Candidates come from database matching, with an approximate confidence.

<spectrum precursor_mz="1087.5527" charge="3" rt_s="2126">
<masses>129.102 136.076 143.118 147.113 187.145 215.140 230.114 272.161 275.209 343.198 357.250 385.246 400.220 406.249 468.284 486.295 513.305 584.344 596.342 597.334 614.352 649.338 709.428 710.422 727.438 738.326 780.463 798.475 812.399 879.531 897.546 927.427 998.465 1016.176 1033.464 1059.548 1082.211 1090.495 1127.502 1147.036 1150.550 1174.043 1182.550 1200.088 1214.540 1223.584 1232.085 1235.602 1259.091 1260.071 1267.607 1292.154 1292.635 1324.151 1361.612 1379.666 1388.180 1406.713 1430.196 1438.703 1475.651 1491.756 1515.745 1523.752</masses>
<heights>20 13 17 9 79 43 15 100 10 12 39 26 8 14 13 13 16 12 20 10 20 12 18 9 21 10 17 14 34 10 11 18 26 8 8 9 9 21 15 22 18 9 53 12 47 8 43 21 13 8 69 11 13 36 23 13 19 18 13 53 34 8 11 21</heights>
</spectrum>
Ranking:
  TLGITQLAVAINKM[+15.9949]DTVNFSEADYNEMKK | 99%
PTMs: oxidation on M14; Theoretical neutral mass: 3259.6105 Da; Mass error: +7.9 ppm; Share of listed intensity explained: 90%; Bond coverage: 22 of 28; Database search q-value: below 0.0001; From protein: Elongation factor 1-alpha (tuf, Q6LXI1); Order taken from the database: T1-L2, K13-V17, N25-E26
Matched peaks:
* 129.102 = y1-H2O
* 136.076 = imm. Y
* 147.113 = y1
* 187.145 = a2
* 215.140 = b2
* 230.114 = internal TQ
* 272.161 = b3
* 275.209 = y2
* 343.198 = internal ITQ
* 357.250 = a4
* 385.246 = b4
* 400.220 = internal GITQ
* 406.249 = y3
* 468.284 = b5-H2O
* 486.295 = b5
* 596.342 = b6-H2O
* 614.352 = b6
* 649.338 = y5
* 709.428 = b7-H2O
* 727.438 = b7
* 738.326 = y12++
* 780.463 = b8-H2O
* 798.475 = b8
* 812.399 = y6
* 879.531 = b9-H2O
* 897.546 = b9
* 927.427 = y7
* 998.465 = y8
* 1016.176 = y27+++
* 1033.464 = y17++
* 1090.495 = y18++
* 1127.502 = y9
* 1147.036 = y19++
* 1150.550 = y20-CH4SO++
* 1174.043 = y20-NH3++
* 1182.550 = y20++
* 1200.088 = y21-CH4SO++
* 1214.540 = y10
* 1232.085 = y21++
* 1235.602 = y22-CH4SO++
* 1259.091 = y22-NH3++
* 1267.607 = y22++
* 1292.154 = y23-CH4SO++
* 1324.151 = y23++
* 1361.612 = y11
* 1379.666 = y24-NH3++
* 1388.180 = y24++
* 1430.196 = y25-NH3++
* 1438.703 = y25++
* 1475.651 = y12
* 1491.756 = y27-CH4SO++
* 1523.752 = y27++

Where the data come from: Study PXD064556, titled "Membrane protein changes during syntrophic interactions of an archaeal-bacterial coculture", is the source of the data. Species in the dataset: Nitratidesulfovibrio vulgaris str. Hildenborough and Methanococcus maripaludis S2. Conditions of this sample: treatment: monoculture; material: whole cells; medium: CCMA medium, anaerobic, 37 °C; time: stationary phase. The digest was prepared with trypsin. Instrument: Orbitrap Exploris 480 (fragmentation by HCD).